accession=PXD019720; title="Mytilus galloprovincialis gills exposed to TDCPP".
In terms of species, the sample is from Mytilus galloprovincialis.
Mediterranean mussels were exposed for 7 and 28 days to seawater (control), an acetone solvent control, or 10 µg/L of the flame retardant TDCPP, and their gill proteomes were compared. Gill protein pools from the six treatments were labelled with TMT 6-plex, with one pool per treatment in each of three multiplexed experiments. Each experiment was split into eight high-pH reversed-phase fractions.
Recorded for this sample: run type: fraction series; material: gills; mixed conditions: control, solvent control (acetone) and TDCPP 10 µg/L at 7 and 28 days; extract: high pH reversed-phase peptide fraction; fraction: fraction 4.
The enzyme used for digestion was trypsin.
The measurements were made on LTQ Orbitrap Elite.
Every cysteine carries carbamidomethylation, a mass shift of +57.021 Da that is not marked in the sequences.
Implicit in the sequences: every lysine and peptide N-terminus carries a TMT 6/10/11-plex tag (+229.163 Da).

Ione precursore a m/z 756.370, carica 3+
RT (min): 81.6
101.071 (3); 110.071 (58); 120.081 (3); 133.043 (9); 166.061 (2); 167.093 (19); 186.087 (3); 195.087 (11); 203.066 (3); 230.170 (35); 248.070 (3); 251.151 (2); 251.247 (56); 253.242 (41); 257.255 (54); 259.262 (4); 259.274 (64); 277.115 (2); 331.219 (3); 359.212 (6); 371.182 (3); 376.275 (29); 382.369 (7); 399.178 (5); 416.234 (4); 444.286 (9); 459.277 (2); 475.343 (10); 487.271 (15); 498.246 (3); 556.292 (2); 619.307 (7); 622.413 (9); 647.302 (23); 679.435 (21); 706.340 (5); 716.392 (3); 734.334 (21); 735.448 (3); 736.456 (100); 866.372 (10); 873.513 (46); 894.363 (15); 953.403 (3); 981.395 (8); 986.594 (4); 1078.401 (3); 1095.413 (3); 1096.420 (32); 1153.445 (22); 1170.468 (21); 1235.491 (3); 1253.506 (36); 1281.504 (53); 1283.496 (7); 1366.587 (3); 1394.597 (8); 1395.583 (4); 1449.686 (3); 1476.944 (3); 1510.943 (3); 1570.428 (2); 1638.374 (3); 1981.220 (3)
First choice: EGACSCSDGQIHGGFVK
Posterior probability: 0.99
Mods: only the fixed ones
Elemental formula: C89[13C]8H153N25[15N]2O31S2
Calculated mass: 2266.0876 Da
Bonds covered: 16 of 16
Neutral mass: 2266.088 Da
Annotation: 736.456 y(5); 110.071 immonium H; 1281.504 b(10); 873.513 y(6); 1253.506 a(10); 230.170 intact tag; 1096.420 b(8); 376.275 y(1); 647.302 b(4); 1153.445 b(9); 734.334 b(5); 679.435 y(4); 167.093 internal HG-CO; 487.271 b(3); 894.363 b(6); 195.087 internal HG; 475.343 y(2); 866.372 a(6); 133.043 immonium C(cam); 622.413 y(3); 1394.597 b(11); 981.395 b(7); 619.307 a(4); 359.212 b(1); 399.178 internal HGGF; 706.340 a(5); 416.234 b(2); 986.594 y(7); 186.087 internal GQ; 248.070 internal CS; 331.219 a(1); 101.071 immonium Q; 953.403 a(7); 1366.587 a(11); 203.066 internal SD; 120.081 immonium F; 459.277 a(3); 251.151 internal IH